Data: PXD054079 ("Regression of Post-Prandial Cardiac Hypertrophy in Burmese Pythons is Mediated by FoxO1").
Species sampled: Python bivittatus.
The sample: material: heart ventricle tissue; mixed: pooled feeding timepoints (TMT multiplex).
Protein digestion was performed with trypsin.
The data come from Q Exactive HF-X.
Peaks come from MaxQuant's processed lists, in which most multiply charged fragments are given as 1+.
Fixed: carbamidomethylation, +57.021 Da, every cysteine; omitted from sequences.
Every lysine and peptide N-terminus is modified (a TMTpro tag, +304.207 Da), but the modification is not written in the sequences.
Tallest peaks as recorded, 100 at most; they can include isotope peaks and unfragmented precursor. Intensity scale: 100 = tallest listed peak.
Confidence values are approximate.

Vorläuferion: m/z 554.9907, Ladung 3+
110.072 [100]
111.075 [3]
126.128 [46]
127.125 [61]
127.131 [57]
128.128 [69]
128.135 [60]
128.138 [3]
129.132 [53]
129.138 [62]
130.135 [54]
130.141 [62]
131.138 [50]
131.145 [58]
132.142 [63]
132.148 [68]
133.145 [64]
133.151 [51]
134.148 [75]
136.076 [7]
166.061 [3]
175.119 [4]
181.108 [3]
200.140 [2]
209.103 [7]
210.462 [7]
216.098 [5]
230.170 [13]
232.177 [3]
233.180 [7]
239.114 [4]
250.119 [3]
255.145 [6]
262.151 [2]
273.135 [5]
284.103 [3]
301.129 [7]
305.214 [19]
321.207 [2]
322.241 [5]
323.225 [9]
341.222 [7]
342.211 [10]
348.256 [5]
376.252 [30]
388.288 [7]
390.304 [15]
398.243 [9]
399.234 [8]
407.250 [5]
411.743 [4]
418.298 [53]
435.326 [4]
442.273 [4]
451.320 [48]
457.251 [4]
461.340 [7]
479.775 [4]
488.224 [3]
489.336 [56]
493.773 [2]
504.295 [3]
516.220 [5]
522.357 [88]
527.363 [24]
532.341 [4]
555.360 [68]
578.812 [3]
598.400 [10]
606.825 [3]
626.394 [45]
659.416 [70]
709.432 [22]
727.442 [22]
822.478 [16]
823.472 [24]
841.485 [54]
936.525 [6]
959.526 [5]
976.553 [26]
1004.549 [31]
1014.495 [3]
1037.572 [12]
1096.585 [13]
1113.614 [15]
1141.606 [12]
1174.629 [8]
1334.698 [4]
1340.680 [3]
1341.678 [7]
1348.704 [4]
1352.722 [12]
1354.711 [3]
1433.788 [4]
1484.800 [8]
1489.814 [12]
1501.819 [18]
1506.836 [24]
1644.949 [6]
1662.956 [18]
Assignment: AIHTNYHAK
Confidence: 99%
Formula: C63[13C]14H121N17[15N]4O19
Intensity explained: 80%
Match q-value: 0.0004
Source protein: 4'-phosphopantetheine phosphatase (PANK4, A0A9F2KVL7)
Neutral mass: 1661.950 Da
Residues whose order the peaks leave open: none
Identified fragments:
- 110.072: immonium H
- 111.075: immonium H 13C
- 126.128: tag reporter
- 127.125: tag reporter
- 127.131: tag reporter
- 128.128: tag reporter
- 128.135: tag reporter
- 128.138: tag reporter
- 129.132: tag reporter
- 129.138: tag reporter
- 130.135: tag reporter
- 130.141: tag reporter
- 131.138: tag reporter
- 131.145: tag reporter
- 132.142: tag reporter
- 132.148: tag reporter
- 133.145: tag reporter
- 133.151: tag reporter
- 134.148: tag reporter
- 136.076: immonium Y
- 181.108: int HA-CO
- 209.103: int HA
- 216.098: int TN
- 239.114: int HT
- 273.135: int YH-CO
- 301.129: int YH
- 305.214: whole tag
- 348.256: a(1)
- 376.252: b(1)
- 411.743: y(4)++
- 451.320: y(1)
- 461.340: a(2)
- 489.336: b(2)
- 493.773: b(6)-H2O++
- 516.220: int HTNY
- 522.357: y(2)
- 578.812: y(7)-H2O++
- 598.400: a(3)
- 606.825: b(8)++
- 626.394: b(3)
- 659.416: y(3)
- 709.432: b(4)-H2O
- 727.442: b(4)
- 822.478: y(4)
- 823.472: b(5)-H2O
- 841.485: b(5)
- 936.525: y(5)
- 976.553: a(6)
- 1004.549: b(6)
- 1037.572: y(6)
- 1113.614: a(7)
- 1141.606: b(7)
- 1174.629: y(7)
- 1662.956: precursor